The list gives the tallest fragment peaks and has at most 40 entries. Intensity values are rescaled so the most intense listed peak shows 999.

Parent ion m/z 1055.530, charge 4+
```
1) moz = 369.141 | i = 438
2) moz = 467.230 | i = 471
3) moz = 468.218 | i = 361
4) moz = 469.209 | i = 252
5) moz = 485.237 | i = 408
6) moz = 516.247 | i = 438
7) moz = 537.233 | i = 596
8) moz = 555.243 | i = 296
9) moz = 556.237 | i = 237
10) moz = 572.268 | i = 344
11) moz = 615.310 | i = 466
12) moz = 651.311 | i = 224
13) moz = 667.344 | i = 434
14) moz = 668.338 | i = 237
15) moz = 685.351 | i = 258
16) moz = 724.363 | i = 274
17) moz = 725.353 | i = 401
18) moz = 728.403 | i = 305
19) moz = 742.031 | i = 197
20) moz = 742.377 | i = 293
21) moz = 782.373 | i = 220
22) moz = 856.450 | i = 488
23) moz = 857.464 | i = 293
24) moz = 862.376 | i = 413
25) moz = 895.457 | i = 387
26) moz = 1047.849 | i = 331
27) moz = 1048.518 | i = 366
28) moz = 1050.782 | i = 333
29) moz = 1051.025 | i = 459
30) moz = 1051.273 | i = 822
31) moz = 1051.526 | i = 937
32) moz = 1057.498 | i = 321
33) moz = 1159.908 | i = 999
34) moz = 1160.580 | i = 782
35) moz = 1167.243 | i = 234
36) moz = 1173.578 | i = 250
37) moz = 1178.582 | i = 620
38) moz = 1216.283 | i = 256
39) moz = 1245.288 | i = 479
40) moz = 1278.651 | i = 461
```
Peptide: QEQVSLGPQIAEGELNFGVAHIYASFNDTFVHVTDLSGK at M+1
Match probability: 50%
Neutral mass: 4218.091 Da (M+1 peak)
Peak identities:
369.141 b3-NH3
467.230 b4-H2O
469.209 int YASF
485.237 b4
555.243 b5-NH3
572.268 b5
667.344 b6-H2O
685.351 b6
724.363 b7-H2O
725.353 b7-NH3
742.377 b7
856.450 y8
1050.782 p-H2O^4+
1051.025 p-NH3^4+
1051.273 p-NH3^4+ iso1
1051.526 p-NH3^4+ iso2
1167.243 b32^3+
1178.582 y33^3+
1216.283 y34^3+
1245.288 y35^3+

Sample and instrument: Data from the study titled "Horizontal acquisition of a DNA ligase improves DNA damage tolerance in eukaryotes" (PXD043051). Source species: Adineta vaga. Experimental condition: material: whole animal soluble protein extract. Cleaved with trypsin. The data come from timsTOF Pro.